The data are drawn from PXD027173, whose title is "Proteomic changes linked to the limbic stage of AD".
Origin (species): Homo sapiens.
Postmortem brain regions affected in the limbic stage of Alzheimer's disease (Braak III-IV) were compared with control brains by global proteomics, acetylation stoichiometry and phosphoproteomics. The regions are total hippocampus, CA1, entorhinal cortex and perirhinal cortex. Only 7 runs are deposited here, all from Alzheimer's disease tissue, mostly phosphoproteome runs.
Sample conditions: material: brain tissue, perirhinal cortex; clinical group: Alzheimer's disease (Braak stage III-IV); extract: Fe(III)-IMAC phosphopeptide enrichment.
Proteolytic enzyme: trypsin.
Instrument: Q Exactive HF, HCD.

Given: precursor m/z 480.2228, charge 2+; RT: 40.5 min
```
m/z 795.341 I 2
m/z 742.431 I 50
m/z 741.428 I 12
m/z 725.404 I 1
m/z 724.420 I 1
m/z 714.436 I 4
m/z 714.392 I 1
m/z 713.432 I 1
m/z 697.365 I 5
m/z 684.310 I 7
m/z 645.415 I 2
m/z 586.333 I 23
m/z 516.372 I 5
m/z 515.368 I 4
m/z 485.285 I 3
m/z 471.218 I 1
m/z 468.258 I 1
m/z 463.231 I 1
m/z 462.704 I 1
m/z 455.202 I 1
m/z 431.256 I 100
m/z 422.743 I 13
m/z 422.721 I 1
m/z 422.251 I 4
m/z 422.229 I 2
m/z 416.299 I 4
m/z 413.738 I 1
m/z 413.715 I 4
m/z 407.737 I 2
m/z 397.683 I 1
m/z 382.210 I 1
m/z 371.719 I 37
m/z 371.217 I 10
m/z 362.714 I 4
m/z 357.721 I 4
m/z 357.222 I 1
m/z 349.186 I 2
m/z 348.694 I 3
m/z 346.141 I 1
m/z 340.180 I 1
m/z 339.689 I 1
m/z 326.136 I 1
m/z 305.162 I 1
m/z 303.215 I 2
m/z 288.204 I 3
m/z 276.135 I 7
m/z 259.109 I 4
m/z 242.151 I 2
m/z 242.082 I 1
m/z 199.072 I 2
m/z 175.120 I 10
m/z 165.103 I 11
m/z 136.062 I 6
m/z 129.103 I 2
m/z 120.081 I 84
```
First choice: FQTQS[Phospho]LR [95%]
Error: +3.9 ppm
Explained intensity: 33%
Backbone bonds with an ion: 4 of 6
Residues the ladder does not order: F1-Q2, T3-Q4
Fragment assignments: {"y1": 175.120, "y2": 288.204, "y3": 455.202, "y5": 684.310, "b2": 276.135, "y3-H3PO4": 357.222, "y4-H3PO4": 485.285, "y5-H3PO4": 586.333, "y6-H3PO4": 714.392, "y6-NH3": 795.341, "y6-H2O++": 397.683, "b2-NH3": 259.109, "a3": 349.186, "precursor-H2O++": 471.218, "F immonium": 120.081}